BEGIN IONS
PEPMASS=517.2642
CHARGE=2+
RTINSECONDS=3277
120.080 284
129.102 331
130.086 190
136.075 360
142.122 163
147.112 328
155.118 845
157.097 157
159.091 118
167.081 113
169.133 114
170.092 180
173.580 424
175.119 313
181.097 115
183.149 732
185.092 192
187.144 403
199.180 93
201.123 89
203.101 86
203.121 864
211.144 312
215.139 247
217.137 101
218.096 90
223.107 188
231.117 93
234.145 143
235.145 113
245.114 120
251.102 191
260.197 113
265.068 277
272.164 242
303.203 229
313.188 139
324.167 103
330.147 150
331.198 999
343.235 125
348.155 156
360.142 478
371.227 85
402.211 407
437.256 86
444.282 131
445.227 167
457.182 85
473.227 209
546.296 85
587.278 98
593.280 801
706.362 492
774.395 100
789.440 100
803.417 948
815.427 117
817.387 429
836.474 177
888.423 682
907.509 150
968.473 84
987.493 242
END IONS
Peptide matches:
1) VMPIC(+45.99)LPSK | firm
Modifications: methylthio (MMTS) blocking on C5; Calculated mass: 1032.5170 Da; Share of listed intensity explained: 39%; Bond coverage: 7 of 8; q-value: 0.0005; Source protein: Haptoglobin (Hp, Q61646); Location: 203-211; Protein's organism: Mus musculus; Precursor neutral mass: 1032.514 Da; Order not shown by the fragments: V1-M2
What each peak is:
- 331.198: y(3)
- 803.417: y(7)
- 203.121: a(2)
- 593.280: y(5)
- 706.362: y(6)
- 360.142: int PIC(+45.99)
- 402.211: y(7)++
- 129.102: y(1)-H2O
- 147.112: y(1)
- 473.227: int PIC(+45.99)L
- 130.086: y(1)-NH3
- 234.145: y(2)
- 313.188: y(3)-H2O
- 444.282: y(4)
- 231.117: b(2)

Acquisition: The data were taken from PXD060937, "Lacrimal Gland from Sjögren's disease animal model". organism=Mus musculus. The study compares the lacrimal gland proteome of a mouse model of Sjögren's disease and aqueous-deficient dry eye with wild-type control mice. Lacrimal glands from 38-week-old male NOD-derived NOR/LtJ mice and age- and sex-matched BALB/c controls were analysed by label-free quantitative proteomics. Digestion was done with trypsin. Acquisition: HCD on Orbitrap Fusion ETD.